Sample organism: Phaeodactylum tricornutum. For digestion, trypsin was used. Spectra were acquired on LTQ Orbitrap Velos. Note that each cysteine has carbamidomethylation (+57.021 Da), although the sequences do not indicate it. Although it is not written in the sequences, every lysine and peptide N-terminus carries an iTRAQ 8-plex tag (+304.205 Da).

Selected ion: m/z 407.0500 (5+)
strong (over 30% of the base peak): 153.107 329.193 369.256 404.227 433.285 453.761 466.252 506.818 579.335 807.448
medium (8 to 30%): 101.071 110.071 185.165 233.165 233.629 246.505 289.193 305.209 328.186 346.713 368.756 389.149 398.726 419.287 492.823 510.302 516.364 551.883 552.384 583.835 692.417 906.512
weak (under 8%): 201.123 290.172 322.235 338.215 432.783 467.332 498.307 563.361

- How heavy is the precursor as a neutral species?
  That works out to 2030.214 Da: (m/z − 1.00728) × 5.

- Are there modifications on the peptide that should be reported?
  None.

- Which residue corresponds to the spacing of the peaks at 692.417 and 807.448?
  The spacing comes out at 115.031. That corresponds to aspartate (D), residue mass 115.027.

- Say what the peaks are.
  y3 +PGR = 329.19, y4 +H = 466.25, y4^2+ = 233.63, y5 +I = 579.34, y5^2+ = 290.17, y6 +I = 692.42, y6^2+ = 346.71, y7 +D = 807.45, y7^2+ = 404.23, y8 +V = 906.51, y8^2+ = 453.76, y9^2+ +I = 510.30, y10^2+ +F = 583.84, b1^2+ +K = 369.26, b2^2+ +Q = 433.29, b3^2+ +F = 506.82, b4^2+ +I = 563.36, b3-17^2+ = 498.31, int(IVD) = 328.19, imm. Q = 101.07, imm. H = 110.07, intact tag = 305.21

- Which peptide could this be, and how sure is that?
    KQFIVDIIHPGR [0.99]

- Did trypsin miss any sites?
  Yes; the enzyme missed 1, after K1.

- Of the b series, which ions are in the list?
  b1, b2, b3 and b4.